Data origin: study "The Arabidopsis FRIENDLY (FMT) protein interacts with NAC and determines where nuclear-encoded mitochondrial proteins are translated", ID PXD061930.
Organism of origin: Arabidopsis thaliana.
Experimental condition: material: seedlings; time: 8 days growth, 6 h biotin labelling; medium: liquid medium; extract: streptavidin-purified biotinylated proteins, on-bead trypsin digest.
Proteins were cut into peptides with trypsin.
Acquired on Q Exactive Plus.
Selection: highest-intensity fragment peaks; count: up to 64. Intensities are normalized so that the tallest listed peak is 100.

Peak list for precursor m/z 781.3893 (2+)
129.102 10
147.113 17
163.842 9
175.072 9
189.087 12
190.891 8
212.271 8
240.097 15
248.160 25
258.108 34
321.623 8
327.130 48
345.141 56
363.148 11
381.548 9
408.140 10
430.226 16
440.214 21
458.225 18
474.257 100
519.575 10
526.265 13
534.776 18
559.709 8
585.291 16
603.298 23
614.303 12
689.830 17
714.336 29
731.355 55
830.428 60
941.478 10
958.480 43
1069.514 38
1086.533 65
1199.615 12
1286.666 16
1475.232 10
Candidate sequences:
#1 SSTSIQQVQEPETK | near certain
PTMs: none; Calculated mass: 1560.7631 Da; Precursor error: +0.6 ppm; Share of listed intensity explained: 77%
Fragment matches:
129.102 10 y1-H2O
147.113 17 y1
163.842 9 none
175.072 9 b2
189.087 12 ST internal
190.891 8 none
212.271 8 none
240.097 15 none
248.160 25 y2
258.108 34 b3-H2O
321.623 8 none
327.130 48 none
345.141 56 b4-H2O
363.148 11 b4
381.548 9 none
408.140 10 none
430.226 16 TSIQ internal
440.214 21 none
458.225 18 b5-H2O
474.257 100 y4
519.575 10 none
526.265 13 none
534.776 18 y9-H2O^2
559.709 8 none
585.291 16 y5-H2O
603.298 23 y5
614.303 12 none
689.830 17 none
714.336 29 b7-H2O
731.355 55 y6
830.428 60 y7
941.478 10 b9-H2O
958.480 43 y8
1069.514 38 y9-NH3
1086.533 65 y9
1199.615 12 y10
1286.666 16 y11
1475.232 10 none